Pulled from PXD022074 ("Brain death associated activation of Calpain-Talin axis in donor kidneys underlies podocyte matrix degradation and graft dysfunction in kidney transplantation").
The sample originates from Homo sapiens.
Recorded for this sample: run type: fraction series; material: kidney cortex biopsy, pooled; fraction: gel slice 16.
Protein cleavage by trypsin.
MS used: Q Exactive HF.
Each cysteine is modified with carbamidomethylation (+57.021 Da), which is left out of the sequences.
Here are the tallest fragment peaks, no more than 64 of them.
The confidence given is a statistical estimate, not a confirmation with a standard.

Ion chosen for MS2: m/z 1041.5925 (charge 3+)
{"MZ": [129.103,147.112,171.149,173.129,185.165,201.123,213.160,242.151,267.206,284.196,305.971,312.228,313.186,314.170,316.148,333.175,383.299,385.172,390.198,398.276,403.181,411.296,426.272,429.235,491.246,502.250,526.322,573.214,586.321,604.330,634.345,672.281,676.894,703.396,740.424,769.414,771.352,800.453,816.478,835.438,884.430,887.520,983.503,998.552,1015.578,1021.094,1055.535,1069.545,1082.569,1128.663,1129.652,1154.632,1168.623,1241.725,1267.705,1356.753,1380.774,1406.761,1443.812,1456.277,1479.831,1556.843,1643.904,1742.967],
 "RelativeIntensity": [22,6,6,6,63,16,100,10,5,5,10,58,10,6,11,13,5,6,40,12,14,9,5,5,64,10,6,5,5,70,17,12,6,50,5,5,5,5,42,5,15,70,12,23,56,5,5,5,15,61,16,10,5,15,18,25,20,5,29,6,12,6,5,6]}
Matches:
  LVVVDENDVVKGIVSLSDILQALVLTGGEK 99%
Modifications: none; Elemental formula: C139H240N34O46; Intensity explained: 89%; Cleavages seen: 24 of 29; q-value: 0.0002
Identified fragments:
m/z 129.103: y1-H2O
m/z 147.112: y1
m/z 173.129: int SL-CO
m/z 185.165: a2
m/z 201.123: int SL
m/z 213.160: b2
m/z 242.151: int LQ
m/z 284.196: int ALV
m/z 312.228: b3
m/z 313.186: int LQA
m/z 314.170: int VVD
m/z 316.148: y3-NH3
m/z 333.175: y3
m/z 383.299: a4
m/z 390.198: y4
m/z 398.276: int VKGI
m/z 403.181: int SLSD
m/z 411.296: b4
m/z 426.272: int ILQA
m/z 429.235: int LSDI
m/z 491.246: y5
m/z 526.322: b5
m/z 586.321: y6-H2O
m/z 604.330: y6
m/z 634.345: b12++
m/z 703.396: y7
m/z 740.424: b14++
m/z 769.414: b7
m/z 816.478: y8
m/z 884.430: b8
m/z 887.520: y9
m/z 983.503: b9
m/z 998.552: y10-NH3
m/z 1015.578: y10
m/z 1021.094: y20++
m/z 1082.569: b10
m/z 1128.663: y11
m/z 1241.725: y12
m/z 1267.705: b12
m/z 1356.753: y13
m/z 1380.774: b13
m/z 1443.812: y14
m/z 1479.831: b14
m/z 1643.904: y16
m/z 1742.967: y17